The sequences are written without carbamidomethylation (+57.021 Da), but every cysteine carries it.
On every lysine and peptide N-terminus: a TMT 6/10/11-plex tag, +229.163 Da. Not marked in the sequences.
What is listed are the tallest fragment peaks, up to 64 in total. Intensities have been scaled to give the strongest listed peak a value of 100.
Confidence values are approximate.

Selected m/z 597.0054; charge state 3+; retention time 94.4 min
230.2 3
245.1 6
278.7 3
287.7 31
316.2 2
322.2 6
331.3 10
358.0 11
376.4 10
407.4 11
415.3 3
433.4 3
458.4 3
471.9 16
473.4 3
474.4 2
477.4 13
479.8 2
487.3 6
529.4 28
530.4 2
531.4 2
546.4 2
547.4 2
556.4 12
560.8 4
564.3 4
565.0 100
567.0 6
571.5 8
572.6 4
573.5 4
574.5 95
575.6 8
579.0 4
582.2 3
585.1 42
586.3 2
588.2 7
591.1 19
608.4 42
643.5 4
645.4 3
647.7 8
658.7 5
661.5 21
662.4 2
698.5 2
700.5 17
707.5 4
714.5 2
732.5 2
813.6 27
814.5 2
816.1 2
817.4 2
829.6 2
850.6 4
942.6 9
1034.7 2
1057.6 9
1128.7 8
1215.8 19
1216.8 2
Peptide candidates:
#1 EVIEIEDASPTK, 0.99
Mods: only the fixed ones; Error: +1.2 ppm; Share of listed intensity explained: 75%; Bond coverage: 10 of 11; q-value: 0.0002; From protein: Transcriptional regulator ATRX (ATRX, P46100); Location: 1519-1530; Organism: Homo sapiens; Neutral mass: 1787.994 Da
What each peak is: 287.7 y3^2, 331.3 a1 or y4^2, 376.4 y1, 407.4 b5^2, 415.3 y6-18^2, 458.4 b2, 471.9 b6^2, 477.4 y2, 529.4 b7^2, 565.0 b8^2, 571.5 b3, 574.5 y3, 575.6 y3 isotope, 591.1 precursor-18^3, 608.4 b9^2, 643.5 y4-18, 661.5 y4, 662.4 y4 isotope, 700.5 b4, 714.5 y5-18, 732.5 y5, 813.6 b5, 814.5 b5 isotope, 829.6 y6-18, 942.6 b6, 1057.6 b7, 1128.7 b8, 1215.8 b9, 1216.8 b9 isotope

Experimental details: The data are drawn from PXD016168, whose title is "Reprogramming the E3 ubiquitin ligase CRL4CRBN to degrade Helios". The sample originates from Homo sapiens. Experimental condition: run type: fraction series; strain: Jurkat; material: cells; health: T-cell acute lymphoblastic leukemia cell line; time: 4 hours; tmt channels: vehicle (DMSO) x3, ALV1 1 µM, ALV2 1 µM; fraction: 18. Peptides were produced with trypsin as the protease. Acquisition details: instrument Orbitrap Fusion Lumos, fragmentation CID. The fragment scans are low resolution (about ±0.5 m/z).